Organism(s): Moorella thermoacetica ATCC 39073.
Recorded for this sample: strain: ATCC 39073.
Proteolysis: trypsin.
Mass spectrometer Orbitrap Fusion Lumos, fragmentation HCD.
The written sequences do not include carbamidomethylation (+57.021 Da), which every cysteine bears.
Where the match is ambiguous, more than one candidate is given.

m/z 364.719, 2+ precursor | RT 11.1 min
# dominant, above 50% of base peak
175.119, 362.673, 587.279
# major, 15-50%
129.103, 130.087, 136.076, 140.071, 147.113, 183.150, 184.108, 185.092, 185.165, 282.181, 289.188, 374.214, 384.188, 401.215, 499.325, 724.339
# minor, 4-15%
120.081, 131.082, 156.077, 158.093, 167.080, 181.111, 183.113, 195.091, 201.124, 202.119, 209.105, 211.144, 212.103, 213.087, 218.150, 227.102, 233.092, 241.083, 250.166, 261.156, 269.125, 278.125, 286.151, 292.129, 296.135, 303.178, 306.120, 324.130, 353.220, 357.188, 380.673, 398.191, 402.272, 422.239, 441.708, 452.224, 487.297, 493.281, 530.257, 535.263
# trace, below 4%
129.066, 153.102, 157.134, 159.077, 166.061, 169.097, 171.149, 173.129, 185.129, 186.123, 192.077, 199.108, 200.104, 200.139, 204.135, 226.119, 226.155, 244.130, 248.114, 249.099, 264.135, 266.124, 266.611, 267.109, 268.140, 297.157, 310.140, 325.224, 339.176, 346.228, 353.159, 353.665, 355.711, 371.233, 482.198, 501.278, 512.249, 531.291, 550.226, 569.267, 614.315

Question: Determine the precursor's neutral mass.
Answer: Result 727.423 Da; calc: (m/z − 1.00728) × 2.

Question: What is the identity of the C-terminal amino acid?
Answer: Lysine (K).

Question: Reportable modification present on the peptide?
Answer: No, nothing to report.

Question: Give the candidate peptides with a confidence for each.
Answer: QTPLAAK - 0.99

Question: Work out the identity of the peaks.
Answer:
y1	147.113
y2	218.150
y3	289.188
y4	402.272
y5	499.325
y5^2	250.166
y1-H2O	129.103
y1-NH3	130.087
y2-H2O	200.139
y2-NH3	201.124
b2-H2O	212.103
b2-NH3	213.087
b3-NH3	310.140
b4-H2O	422.239
b5-H2O	493.281
a2	202.119
p-H2O^2	355.711
Probably co-isolated: VISAHGEPER (3+), giving y1 175.119, y3 401.215, y4 530.257, y5 587.279, y6 724.339